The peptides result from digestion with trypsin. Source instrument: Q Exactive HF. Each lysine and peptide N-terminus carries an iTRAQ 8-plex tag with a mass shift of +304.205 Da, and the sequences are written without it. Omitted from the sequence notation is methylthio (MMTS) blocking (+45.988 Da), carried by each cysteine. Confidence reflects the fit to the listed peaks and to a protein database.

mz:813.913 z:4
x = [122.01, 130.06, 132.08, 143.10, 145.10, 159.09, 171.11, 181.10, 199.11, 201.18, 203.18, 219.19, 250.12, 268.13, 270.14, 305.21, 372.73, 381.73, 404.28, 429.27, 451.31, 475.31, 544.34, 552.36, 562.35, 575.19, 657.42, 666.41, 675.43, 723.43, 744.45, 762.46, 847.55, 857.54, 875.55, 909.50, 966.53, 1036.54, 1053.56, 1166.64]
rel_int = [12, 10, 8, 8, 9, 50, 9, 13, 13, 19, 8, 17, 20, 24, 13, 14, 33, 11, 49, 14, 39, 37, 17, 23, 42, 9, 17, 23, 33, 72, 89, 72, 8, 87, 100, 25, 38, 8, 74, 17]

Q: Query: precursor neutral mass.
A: It is 3251.623 Da, since (m/z − 1.00728) × 4 gives that value.

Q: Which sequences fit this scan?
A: VASISLPTSCASAGTQCLISGWGNTK - 99%

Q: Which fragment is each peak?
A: imm W 159.09 | int. PT-CO 171.11 | int. PT-H2O 181.10 | int. PT 199.11 | tag ion 305.21 | b1 404.28 | y1 451.31 | b2 475.31 | b3-H2O 544.34 | y2 552.36 | b3 562.35 | b4-H2O 657.42 | y3 666.41 | b4 675.43 | y4 723.43 | b5-H2O 744.45 | b5 762.46 | a6 847.55 | b6-H2O 857.54 | b6 875.55 | y5 909.50 | y6 966.53 | y7-NH3 1036.54 | y7 1053.56 | y8 1166.64

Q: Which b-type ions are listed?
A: b1, b2, b3, b4, b5 and b6.

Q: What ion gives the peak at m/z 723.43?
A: The ion y4 gives the peak at m/z 723.43; it corresponds to the last 4 residues (GNTK), charge 1+.

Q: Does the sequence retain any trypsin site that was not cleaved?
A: None present.